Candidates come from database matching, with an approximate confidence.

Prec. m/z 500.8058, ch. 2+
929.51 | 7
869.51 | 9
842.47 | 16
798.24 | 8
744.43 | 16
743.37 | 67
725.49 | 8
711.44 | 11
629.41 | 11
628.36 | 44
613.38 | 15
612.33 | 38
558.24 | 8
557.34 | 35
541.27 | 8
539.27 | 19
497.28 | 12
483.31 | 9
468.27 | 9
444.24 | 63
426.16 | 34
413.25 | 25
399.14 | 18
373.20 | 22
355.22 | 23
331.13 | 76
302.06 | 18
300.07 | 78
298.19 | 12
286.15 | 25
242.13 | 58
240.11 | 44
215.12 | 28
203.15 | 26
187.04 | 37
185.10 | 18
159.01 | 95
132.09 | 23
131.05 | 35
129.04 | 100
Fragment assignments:
y2+	203.15
y3+	331.13
y4+	444.24
y5+	557.34
y6+	628.36
y7+	743.37
y8+	842.47
y9+	929.51
b2+	159.01
b4+	373.20
b8+	798.24
b9+	869.51
y2-H2O+	185.10
b3-H2O+	240.11
b4-H2O+	355.22
b6-H2O+	539.27
a2+	131.05
b5-H2O+ or y4-H2O+	426.16
y5+ M+1	558.24
y6+ M+1	629.41
y7+ M+1	744.43
Hits:
1. ASVDAILKAL: 0.99
Theoretical neutral mass: 999.5964 Da | Mass error: +0.6 ppm | Share of listed intensity explained: 56% | Stretches of unproven order: none

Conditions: Peptides were generated by digestion with trypsin. The peptide ions were fragmented by HCD; the mass spectrometer was Orbitrap Fusion. MS2 resolution: low (0.5 m/z tolerance).